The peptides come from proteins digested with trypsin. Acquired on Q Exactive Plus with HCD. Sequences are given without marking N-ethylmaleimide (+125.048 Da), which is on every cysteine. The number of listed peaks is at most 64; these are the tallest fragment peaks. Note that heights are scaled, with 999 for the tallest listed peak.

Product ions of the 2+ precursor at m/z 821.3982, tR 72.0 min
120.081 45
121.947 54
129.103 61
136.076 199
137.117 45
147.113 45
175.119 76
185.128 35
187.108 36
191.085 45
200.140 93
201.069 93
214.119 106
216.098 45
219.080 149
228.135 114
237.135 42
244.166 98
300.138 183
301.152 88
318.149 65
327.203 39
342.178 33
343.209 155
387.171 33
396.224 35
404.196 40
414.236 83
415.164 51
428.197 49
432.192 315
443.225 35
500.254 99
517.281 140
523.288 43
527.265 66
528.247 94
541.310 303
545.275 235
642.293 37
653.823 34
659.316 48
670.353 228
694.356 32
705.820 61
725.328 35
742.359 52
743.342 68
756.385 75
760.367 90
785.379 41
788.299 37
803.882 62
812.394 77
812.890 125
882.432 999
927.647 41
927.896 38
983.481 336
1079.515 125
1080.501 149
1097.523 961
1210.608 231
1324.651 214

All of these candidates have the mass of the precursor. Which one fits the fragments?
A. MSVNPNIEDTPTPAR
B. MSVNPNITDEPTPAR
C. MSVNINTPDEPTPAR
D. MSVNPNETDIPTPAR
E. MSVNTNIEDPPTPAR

Option: C; peptide: MSVNINTPDEPTPAR. How many b and y ions match? 10 for A, 12 for B, 16 for C, 9 for D and 10 for E.

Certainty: 99%
Peak assignments:
y1+ 175.119
y3+ 343.209
y5+ 541.310
y6+ 670.353
y7+ 785.379
y8+ 882.432
y9+ 983.481
y10+ 1097.523
y11+ 1210.608
y12+ 1324.651
b2+ 219.080
b3+ 318.149
b4+ 432.192
b5+ 545.275
b6+ 659.316
b7+ 760.367
y10-H2O+ 1079.515
y10-NH3+ 1080.501
y12-H2O++ 653.823
b2-H2O+ 201.069
b3-H2O+ 300.138
b4-NH3+ 415.164
b5-H2O+ 527.265
b5-NH3+ 528.247
b6-NH3+ 642.293
b7-H2O+ 742.359
b7-NH3+ 743.342
a2+ 191.085
a4+ 404.196
a5+ 517.281
p-H2O++ 812.394
p-NH3++ 812.890
internal SV 187.108
internal NI-CO 200.140
internal VN 214.119
internal NT 216.098
internal NI 228.135
internal SVN 301.152
internal VNI 327.203
internal NIN 342.178
internal SVNI 414.236
internal NINT 443.225